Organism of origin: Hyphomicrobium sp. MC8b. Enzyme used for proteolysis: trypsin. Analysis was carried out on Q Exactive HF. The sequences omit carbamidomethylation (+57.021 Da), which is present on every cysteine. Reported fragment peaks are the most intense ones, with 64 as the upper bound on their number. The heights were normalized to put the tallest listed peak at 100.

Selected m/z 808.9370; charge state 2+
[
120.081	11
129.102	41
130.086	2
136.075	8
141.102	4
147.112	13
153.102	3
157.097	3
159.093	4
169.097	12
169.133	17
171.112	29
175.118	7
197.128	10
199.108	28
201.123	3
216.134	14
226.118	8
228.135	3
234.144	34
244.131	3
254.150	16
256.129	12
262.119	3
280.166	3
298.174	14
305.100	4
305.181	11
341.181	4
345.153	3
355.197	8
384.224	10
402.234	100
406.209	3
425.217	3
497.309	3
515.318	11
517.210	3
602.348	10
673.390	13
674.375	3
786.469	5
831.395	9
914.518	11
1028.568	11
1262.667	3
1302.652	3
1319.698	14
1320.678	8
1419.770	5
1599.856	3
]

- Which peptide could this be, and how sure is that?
  TPVGSFNGALASLPASK
Match confidence: 99%

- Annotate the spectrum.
  120.081 is imm. F, 129.102 is y1-H2O, 130.086 is y1-NH3, 141.102 is PA-CO internal, 147.112 is y1, 157.097 is VG internal, 169.097 is PA internal, 169.133 is PV-CO internal, 171.112 is a2, 197.128 is PV internal, 199.108 is b2, 201.123 is SL internal, 216.134 is y2-H2O, 226.118 is VGS-H2O internal, 234.144 is y2, 244.131 is VGS internal, 254.150 is PVG internal, 256.129 is PAS internal, 262.119 is FN internal, 280.166 is b3-H2O, 298.174 is b3, 305.181 is y3, 341.181 is PVGS internal, 355.197 is b4, 384.224 is y4-H2O, 402.234 is y4, 497.309 is y5-H2O, 515.318 is y5, 602.348 is y6, 673.390 is y7, 786.469 is y8, 831.395 is b9, 914.518 is y10, 1028.568 is y11, 1262.667 is y13, 1302.652 is y14-NH3, 1319.698 is y14

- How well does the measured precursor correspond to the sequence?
  With a calculated m/z of 808.9358, the error comes to +1.5 ppm.

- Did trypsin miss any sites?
  Count: 0.